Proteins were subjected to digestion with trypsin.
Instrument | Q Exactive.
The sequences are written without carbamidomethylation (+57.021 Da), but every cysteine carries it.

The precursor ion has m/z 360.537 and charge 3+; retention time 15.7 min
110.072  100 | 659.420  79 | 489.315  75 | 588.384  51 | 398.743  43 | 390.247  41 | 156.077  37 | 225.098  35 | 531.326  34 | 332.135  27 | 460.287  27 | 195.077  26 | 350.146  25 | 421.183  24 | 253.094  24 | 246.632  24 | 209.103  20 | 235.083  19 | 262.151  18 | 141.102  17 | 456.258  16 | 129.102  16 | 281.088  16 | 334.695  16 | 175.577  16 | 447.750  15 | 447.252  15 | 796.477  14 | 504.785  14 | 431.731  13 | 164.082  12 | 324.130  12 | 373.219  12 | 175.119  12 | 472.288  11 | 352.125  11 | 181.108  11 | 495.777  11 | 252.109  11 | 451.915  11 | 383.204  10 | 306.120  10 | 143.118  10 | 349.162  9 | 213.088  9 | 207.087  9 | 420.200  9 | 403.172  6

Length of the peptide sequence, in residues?
Number of residues: 10.

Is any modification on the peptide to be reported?
Yes, the peptide is modified: deamidation on N3.

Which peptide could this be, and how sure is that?
- APN[Deamidated]HAVVSRK | 99%

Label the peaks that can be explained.
110.072	H immonium
129.102	y1-H2O
141.102	a2
181.108	int(HA-CO)
209.103	int(HA)
213.088	int(PN[Deamidated])
225.098	int(N[Deamidated]H-CO)
253.094	int(N[Deamidated]H)
324.130	int(N[Deamidated]HA)
350.146	int(PN[Deamidated]H)
373.219	y3-NH3
390.247	y3
398.743	y7++
403.172	b4-H2O
421.183	b4
447.252	y8-H2O++
447.750	y8-H2O++ 13C
456.258	y8++
472.288	y4-NH3
489.315	y4
495.777	y9-H2O++
504.785	y9++
588.384	y5
659.420	y6
796.477	y7

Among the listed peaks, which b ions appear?
b4.

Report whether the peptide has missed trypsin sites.
1 (after R9).